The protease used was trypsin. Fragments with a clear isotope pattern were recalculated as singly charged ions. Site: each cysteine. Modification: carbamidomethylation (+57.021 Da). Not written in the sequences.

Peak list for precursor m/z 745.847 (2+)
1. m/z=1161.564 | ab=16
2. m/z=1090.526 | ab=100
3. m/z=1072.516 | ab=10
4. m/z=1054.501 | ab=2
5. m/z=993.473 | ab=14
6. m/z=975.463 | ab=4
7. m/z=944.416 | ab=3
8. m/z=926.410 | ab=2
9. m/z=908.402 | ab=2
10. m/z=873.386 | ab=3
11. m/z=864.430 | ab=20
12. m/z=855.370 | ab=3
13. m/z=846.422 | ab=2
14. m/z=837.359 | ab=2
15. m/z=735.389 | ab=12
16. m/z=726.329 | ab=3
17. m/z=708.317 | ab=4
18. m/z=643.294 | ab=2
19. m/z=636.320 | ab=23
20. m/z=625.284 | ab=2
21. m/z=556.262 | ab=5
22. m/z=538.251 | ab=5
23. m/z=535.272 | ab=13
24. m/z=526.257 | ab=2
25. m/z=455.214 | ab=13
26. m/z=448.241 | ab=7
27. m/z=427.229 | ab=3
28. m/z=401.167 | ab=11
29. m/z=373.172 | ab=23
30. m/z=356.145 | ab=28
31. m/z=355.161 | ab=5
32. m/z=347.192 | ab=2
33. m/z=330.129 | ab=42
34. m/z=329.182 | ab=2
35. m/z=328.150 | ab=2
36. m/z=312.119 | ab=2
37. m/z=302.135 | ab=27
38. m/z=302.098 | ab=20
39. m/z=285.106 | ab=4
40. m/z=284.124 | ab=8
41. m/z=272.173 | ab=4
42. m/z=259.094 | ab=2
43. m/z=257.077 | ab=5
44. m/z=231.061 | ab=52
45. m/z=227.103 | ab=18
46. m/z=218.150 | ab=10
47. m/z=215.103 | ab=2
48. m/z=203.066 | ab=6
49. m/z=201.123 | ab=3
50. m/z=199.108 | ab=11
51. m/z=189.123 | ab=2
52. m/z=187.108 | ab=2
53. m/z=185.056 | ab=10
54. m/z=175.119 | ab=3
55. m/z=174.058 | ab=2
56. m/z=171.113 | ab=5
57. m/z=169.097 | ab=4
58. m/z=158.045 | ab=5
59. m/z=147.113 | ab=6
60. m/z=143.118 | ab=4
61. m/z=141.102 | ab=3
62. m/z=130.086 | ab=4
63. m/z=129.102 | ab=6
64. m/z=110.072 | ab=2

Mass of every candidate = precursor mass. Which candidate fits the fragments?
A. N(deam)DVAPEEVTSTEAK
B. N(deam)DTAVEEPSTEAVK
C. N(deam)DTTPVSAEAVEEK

Which one? A, N(deam)DVAPEEVTSTEAK. Matches among the b and y ions: 15 for A, 2 for B and 2 for C.

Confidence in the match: very high
Fragment ions: 1090.526 is y10 | 231.061 is b2 | 330.129 is b3 | 356.145 is int. PEE | 302.135 is a3 | 636.320 is y6 | 373.172 is a4 | 864.430 is y8 | 227.103 is int. PE | 1161.564 is y11 | 993.473 is y9 | 455.214 is int. PEEV | 535.272 is y5 | 735.389 is y7 | 401.167 is b4 | 199.108 is int. PE-CO | 218.150 is y2 | 1072.516 is y10-H2O | 448.241 is y4 | 129.102 is y1-H2O | 147.113 is y1 | 203.066 is a2 | 556.262 is int. PEEVT | 171.113 is int. VA | 130.086 is y1-NH3 | 169.097 is int. AP | 975.463 is y9-H2O | 143.118 is int. VA-CO | 141.102 is int. AP-CO | 855.370 is b8 | 201.123 is y2-NH3 | 187.108 is int. DV-CO | 329.182 is y3-H2O | 215.103 is int. DV | 347.192 is y3 | 846.422 is y8-H2O | 837.359 is b8-H2O | 259.094 is int. EE | 643.294 is int. PEEVTS | 312.119 is b3-H2O